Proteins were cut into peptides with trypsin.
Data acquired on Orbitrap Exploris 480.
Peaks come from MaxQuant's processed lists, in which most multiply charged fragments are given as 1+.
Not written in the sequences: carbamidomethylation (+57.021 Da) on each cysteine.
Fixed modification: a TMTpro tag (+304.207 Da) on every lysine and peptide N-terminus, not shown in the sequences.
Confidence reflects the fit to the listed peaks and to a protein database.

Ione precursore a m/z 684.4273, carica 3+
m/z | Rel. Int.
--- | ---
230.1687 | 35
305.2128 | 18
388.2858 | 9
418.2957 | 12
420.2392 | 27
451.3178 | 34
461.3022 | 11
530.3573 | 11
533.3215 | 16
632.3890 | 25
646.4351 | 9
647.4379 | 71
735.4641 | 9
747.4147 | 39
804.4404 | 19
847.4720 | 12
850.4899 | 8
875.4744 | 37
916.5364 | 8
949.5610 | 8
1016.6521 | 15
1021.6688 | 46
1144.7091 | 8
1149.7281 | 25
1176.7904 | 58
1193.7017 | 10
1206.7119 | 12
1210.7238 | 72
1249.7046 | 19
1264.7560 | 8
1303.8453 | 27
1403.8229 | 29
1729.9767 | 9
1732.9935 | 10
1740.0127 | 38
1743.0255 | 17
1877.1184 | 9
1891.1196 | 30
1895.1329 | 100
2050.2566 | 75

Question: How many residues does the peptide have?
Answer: The peptide is 11 residues long.

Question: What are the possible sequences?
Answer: DLVDGAPKPVK, high, 99%

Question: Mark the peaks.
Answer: {"451.3178": "y1", "647.4379": "y3", "1176.7904": "y5", "420.2392": "b1", "533.3215": "b2", "632.3890": "b3", "747.4147": "b4", "804.4404": "b5", "875.4744": "b6", "305.2128": "cleaved tag"}

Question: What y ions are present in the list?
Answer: y1, y3 and y5.